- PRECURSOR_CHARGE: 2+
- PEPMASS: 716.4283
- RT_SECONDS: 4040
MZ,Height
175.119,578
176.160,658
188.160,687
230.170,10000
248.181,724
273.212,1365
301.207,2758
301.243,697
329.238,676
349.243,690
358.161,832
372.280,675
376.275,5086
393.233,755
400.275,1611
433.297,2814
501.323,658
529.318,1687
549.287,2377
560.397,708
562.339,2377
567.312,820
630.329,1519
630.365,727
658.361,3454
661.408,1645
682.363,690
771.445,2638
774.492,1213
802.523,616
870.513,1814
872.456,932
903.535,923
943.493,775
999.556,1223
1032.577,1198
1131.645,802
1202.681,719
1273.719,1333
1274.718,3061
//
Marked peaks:
ion	m/z
intact tag	230.170
a1	273.212
b1	301.207
internal-VEE	358.161
a2	372.280
y1	376.275
b2	400.275
y2	433.297
a3	501.323
b3	529.318
y3	562.339
a4	630.365
b4	658.361
y4	661.408
b5	771.445
y5	774.492
b6	870.513
y6	903.535
b7	999.556
y7	1032.577
y8	1131.645
Ranking:
* (tmt)-AVEELVEGK(tmt) - 99%
Calculated monoisotopic mass: 1430.8386 Da | Precursor mass error: +2.4 ppm | Explained intensity: 71% | Source protein: Uncharacterized protein, isoform G (Dmel\CG9813, A0A0B4KFY8) | Observed mass: 1430.842 Da

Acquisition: Species sampled: Drosophila melanogaster. Conditions of this sample: run type: fraction series; strain: w1118; material: thorax (skeletal muscle), male; mixed conditions: age 1 week and 8 weeks; fraction: 8. The digesting enzyme was trypsin. Note that the data were acquired on Orbitrap Fusion with HCD fragmentation.